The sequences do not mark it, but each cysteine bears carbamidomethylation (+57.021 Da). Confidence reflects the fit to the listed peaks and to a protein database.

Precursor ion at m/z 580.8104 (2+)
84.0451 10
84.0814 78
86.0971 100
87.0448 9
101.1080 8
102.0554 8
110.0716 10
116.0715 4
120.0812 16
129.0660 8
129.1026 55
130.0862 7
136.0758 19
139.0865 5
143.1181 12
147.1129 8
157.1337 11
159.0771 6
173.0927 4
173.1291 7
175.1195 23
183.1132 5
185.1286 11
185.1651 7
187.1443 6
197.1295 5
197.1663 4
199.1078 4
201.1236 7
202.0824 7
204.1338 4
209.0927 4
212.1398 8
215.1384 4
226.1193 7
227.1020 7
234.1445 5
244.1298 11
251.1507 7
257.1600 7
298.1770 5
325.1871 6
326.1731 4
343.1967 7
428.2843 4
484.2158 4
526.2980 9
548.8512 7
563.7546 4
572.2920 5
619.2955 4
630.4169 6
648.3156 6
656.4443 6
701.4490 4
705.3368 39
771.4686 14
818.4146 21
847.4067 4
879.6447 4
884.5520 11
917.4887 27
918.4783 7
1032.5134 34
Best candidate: KDVIGFYYR
Assignment confidence: 99%
Other possibilities: n/a
Modifications: none; Error: +3.1 ppm; Bonds covered: 6 of 8; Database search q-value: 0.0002; Observed mass: 1159.606 Da; Order taken from the database: F6-Y8
Identified fragments:
84.0451 10 ?
84.0814 78 Imm-K-17
86.0971 100 Imm-L/I
87.0448 9 ?
101.1080 8 a1
102.0554 8 ?
110.0716 10 ?
116.0715 4 ?
120.0812 16 Imm-F
129.0660 8 ?
129.1026 55 ?
130.0862 7 ?
136.0758 19 Imm-Y
139.0865 5 ?
143.1181 12 ?
147.1129 8 ?
157.1337 11 ?
159.0771 6 ?
173.0927 4 ?
173.1291 7 ?
175.1195 23 y1
183.1132 5 ?
185.1286 11 ?
185.1651 7 ?
187.1443 6 ?
197.1295 5 ?
197.1663 4 ?
199.1078 4 ?
201.1236 7 ?
202.0824 7 ?
204.1338 4 ?
209.0927 4 ?
212.1398 8 ?
215.1384 4 ?
226.1193 7 b2-18
227.1020 7 b2-17
234.1445 5 ?
244.1298 11 b2
251.1507 7 ?
257.1600 7 ?
298.1770 5 ?
325.1871 6 b3-18
326.1731 4 b3-17
343.1967 7 b3
428.2843 4 ?
484.2158 4 y3-17
526.2980 9 ?
548.8512 7 ?
563.7546 4 ?
572.2920 5 precursor-17(2+)
619.2955 4 ?
630.4169 6 ?
648.3156 6 y4
656.4443 6 ?
701.4490 4 ?
705.3368 39 y5
771.4686 14 ?
818.4146 21 y6
847.4067 4 ?
879.6447 4 ?
884.5520 11 ?
917.4887 27 y7
918.4783 7 ?
1032.5134 34 y8

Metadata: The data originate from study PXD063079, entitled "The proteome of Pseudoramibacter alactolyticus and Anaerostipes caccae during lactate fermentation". Organisms in this study: Anaerostipes caccae and Pseudoramibacter alactolyticus. Proteomics of the chain-elongating bacteria Pseudoramibacter alactolyticus and Anaerostipes caccae grown on lactate with added acetate. For P. alactolyticus, the effect of leaving out acetate on the soluble proteome was also tested by comparing cultures grown on lactate with and without acetate. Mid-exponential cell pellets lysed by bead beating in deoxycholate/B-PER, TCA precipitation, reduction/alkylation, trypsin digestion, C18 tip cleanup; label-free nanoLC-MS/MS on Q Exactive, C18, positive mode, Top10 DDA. The sample: material: cells; time: mid-exponential phase. Proteolysis was carried out with trypsin. Fragmentation was carried out by HCD, with Q Exactive as the instrument.